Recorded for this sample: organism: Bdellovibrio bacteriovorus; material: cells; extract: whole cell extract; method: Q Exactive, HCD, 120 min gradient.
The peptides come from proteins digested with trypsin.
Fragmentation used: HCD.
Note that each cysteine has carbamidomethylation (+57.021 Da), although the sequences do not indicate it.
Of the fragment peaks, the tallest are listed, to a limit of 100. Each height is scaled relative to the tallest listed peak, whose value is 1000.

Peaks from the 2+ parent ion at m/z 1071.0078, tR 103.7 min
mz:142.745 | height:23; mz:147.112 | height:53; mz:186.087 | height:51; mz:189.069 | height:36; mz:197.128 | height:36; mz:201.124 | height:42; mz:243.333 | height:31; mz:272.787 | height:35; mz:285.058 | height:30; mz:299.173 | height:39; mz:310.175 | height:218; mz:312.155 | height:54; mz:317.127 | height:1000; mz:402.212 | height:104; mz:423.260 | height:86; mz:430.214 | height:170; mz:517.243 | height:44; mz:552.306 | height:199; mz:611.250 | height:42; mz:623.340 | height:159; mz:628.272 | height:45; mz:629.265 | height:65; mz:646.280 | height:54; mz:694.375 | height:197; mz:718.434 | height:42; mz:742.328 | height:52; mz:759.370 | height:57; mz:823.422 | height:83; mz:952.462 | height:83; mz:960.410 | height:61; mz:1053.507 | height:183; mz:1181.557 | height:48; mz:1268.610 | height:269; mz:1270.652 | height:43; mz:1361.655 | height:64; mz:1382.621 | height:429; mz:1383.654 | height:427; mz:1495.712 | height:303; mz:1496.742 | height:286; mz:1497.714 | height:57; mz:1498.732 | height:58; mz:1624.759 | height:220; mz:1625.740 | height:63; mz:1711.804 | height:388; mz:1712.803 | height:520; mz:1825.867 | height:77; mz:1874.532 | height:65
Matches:
1. MGQISEINSQTEEAAEIYK | 99%
Chemical formula: C90H145N23O35S | Calculated monoisotopic mass: 2139.9994 Da | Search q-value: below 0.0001 | Protein: Outer membrane lipoprotein BamD-like domain-containing protein (B9G79_08635, A0A1Z3N855) | Protein positions: 183-201 | Precursor neutral mass: 2140.001 Da
Assignments: y1 at 147.112, y2 at 310.175, y3 at 423.260, y4 at 552.306, y5 at 623.340, y6 at 694.375, y7 at 823.422, y8 at 952.462, y9 at 1053.507, y10 at 1181.557, y11 at 1268.610, y13 at 1495.712, y14 at 1624.759, y15 at 1711.804, b2 at 189.069, b3 at 317.127, b4 at 430.214, b5 at 517.243, b6 at 646.280, b7 at 759.370, b6-H2O at 628.272, b6-NH3 at 629.265, int GQ at 186.087, int IS at 201.124, int GQI at 299.173, y15 M+1 at 1712.803